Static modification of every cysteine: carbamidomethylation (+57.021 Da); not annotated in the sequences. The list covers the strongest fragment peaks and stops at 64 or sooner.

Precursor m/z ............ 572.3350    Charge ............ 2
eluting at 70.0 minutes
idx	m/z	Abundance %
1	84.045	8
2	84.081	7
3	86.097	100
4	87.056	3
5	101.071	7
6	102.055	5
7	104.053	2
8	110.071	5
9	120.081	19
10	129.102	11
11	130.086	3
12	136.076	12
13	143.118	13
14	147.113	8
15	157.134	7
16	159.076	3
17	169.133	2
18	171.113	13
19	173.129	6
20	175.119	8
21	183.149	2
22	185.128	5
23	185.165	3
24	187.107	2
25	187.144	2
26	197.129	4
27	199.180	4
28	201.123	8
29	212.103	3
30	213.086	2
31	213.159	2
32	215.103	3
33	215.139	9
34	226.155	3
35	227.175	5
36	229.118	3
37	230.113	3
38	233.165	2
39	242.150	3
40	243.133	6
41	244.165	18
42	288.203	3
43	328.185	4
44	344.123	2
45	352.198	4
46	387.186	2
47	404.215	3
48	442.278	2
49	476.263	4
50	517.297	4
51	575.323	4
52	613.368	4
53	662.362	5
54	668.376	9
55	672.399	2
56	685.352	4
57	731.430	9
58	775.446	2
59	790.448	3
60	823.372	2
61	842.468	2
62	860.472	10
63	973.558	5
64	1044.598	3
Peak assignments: y1 +K 147.113; y3 +QE 404.215; y4 +L 517.297; y6 +TL 731.430; y7 +E 860.472; y8 +I 973.558; y9 +A 1044.598; b2 +VA 171.113; y1-H2O 129.102; y1-NH3 130.086; y3-NH3 387.186; y7-H2O 842.468; a2 143.118; int(AI-CO) 157.134; int(AI) 185.128; int(TL-CO) 187.144; int(TL-H2O) 197.129; int(LL-CO) 199.180; int(TL) 215.139; int(LL) 227.175; int(LQ) 242.150; int(IE) 243.133; imm. E-H2O 84.045; imm. K-NH3 84.081; imm. L/I 86.097; imm. Q 101.071; imm. E 102.055
ID: VAIETLLQEK 99%
Elemental formula: C51H90N12O17 | Calculated mass: 1142.6547 Da | Explained intensity: 61% | Bond coverage: 7 of 9 | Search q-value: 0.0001 | From protein: Pre-mRNA-processing factor 19 (GL50803_0027027, A8BH99) | Residues whose order the peaks leave open: T5-L6, Q8-E9

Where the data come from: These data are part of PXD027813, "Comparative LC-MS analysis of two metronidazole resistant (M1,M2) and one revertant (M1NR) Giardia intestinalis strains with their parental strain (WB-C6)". Species sampled: Giardia lamblia ATCC 50803. Sample conditions: material: trophozoite cells; medium: TYI-S-33; strain: WB-C6; genotype: parental, metronidazole sensitive. Cleaved with trypsin. Peptides were fragmented with HCD and the spectra were recorded on Q Exactive Plus.